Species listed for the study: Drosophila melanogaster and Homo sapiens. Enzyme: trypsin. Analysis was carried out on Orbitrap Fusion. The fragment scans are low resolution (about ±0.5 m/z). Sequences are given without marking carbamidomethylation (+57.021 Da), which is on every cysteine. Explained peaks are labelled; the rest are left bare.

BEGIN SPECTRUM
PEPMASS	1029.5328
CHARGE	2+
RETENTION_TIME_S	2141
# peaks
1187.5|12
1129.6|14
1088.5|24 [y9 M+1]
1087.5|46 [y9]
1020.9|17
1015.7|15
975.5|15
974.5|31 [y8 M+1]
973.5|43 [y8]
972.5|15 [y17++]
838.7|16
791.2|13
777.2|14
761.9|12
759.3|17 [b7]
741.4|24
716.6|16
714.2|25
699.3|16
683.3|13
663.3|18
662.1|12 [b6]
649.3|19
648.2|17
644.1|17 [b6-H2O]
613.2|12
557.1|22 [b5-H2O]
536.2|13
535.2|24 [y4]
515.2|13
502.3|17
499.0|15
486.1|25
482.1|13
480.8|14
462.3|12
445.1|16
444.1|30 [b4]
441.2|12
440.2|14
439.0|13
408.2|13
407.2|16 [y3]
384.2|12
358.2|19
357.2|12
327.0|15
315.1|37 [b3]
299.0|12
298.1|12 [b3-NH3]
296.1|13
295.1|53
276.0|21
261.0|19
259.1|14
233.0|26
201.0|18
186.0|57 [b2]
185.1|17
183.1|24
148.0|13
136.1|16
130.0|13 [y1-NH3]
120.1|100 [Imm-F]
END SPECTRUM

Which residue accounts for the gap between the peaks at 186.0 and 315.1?
The separation is 129.1, consistent with glutamate (E) at residue mass 129.0.

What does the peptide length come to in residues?
Number of residues: 18.

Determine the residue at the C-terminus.
K (lysine).

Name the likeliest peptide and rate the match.
1) NAEEMSPIVNPDILQFIK	99%

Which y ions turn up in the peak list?
y3, y4, y8, y9 and y17.

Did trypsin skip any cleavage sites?
No, none.

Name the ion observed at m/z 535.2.
Peak at m/z 535.2, assigned y4: the last 4 residues (QFIK), charge 1+.